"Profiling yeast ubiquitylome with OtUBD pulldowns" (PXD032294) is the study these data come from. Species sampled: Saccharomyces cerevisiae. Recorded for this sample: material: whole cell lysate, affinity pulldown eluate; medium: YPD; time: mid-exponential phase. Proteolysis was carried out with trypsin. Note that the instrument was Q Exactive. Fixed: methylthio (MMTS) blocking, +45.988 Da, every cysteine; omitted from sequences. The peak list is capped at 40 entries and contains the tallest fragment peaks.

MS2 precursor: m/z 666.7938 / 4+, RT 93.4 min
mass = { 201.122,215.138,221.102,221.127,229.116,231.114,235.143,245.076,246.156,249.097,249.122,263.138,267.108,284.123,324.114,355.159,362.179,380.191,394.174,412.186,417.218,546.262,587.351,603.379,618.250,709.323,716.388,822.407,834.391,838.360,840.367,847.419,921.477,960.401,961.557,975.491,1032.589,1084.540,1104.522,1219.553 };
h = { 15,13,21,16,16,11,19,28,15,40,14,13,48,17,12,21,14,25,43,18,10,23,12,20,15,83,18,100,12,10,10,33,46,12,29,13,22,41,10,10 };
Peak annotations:
y8	960.401
b2	267.108
b3	380.191
b8	838.360
y2-H2O	245.076
b2-H2O	249.097
b3-H2O	362.179
Peptide candidates:
1. EHLTEGGNM[Oxidation]AFHNHLNDFAHIED (low, 60%)
2. anything else (low, 40%)
Observed mass: 2663.146 Da